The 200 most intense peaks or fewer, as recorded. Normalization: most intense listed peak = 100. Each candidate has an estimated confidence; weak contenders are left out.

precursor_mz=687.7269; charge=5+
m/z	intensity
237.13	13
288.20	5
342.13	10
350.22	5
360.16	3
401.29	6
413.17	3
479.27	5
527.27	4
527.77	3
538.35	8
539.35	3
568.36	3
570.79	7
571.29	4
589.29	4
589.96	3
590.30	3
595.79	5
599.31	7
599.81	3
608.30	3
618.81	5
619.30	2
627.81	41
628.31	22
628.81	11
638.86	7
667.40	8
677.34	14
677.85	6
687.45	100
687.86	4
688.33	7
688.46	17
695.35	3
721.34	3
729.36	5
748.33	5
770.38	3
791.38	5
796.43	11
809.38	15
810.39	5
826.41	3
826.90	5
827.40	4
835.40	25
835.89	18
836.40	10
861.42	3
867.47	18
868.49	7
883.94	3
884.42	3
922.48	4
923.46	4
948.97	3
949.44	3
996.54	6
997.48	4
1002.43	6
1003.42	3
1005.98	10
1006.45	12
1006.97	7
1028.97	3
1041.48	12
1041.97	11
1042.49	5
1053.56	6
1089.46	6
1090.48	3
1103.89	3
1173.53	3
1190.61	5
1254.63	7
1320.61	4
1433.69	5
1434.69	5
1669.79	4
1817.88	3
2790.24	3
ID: VHLEESNLSYREPDPEDAVGGSGEAEEHLIR
P(correct): 99%
Alternative assignments: none close
Chemical formula: C145H224N42O55 | Error: -1.2 ppm | Matched intensity: 56% | Bond coverage: 22 of 30 | Protein: Lymphocyte-specific protein 1 (Lsp1, P19973) | Residues: 131-161 | Neutral mass: 3433.598 Da | Residues the ladder does not order: V1-H2, S9-E12, P13-D14, P15-E16, G23-E24, I30-R31
Annotated peaks:
* 288.20 = y(2)
* 401.29 = y(3)
* 538.35 = y(4)
* 667.40 = y(5)
* 796.43 = y(6)
* 867.47 = y(7)
* 1053.56 = y(9)
* 527.27 = y(9)^2
* 570.79 = y(10)^2
* 599.31 = y(11)^2
* 1254.63 = y(12)
* 627.81 = y(12)^2
* 677.34 = y(13)^2
* 770.38 = y(15)^2
* 589.29 = y(17)^3
* 237.13 = b(2)
* 350.22 = b(3)
* 479.27 = b(4)
* 608.30 = b(5)
* 695.35 = b(6)
* 809.38 = b(7)
* 922.48 = b(8)
* 729.36 = b(12)^2
* 1669.79 = b(14)
* 835.40 = b(14)^2
* 1005.98 = b(17)^2
* 1041.48 = b(18)^2
* 618.81 = y(12)-H2O^2
* 619.30 = y(12)-NH3^2
* 590.30 = b(5)-H2O
* 791.38 = b(7)-H2O
* 826.41 = b(14)-H2O^2
* 826.90 = b(14)-NH3^2
* 342.13 = internal EPD
* 413.17 = internal PEDA
* 599.81 = y(11)^2+i
* 628.31 = y(12)^2+i
* 628.81 = y(12)^2+2i
* 677.85 = y(13)^2+i
* 810.39 = b(7)+i
* 827.40 = b(14)-NH3^2+i
* 835.89 = b(14)^2+i
* 836.40 = b(14)^2+2i

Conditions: Organism: Mus musculus. The enzyme used for digestion was trypsin. Spectra were recorded on Orbitrap Exploris 480 using HCD fragmentation.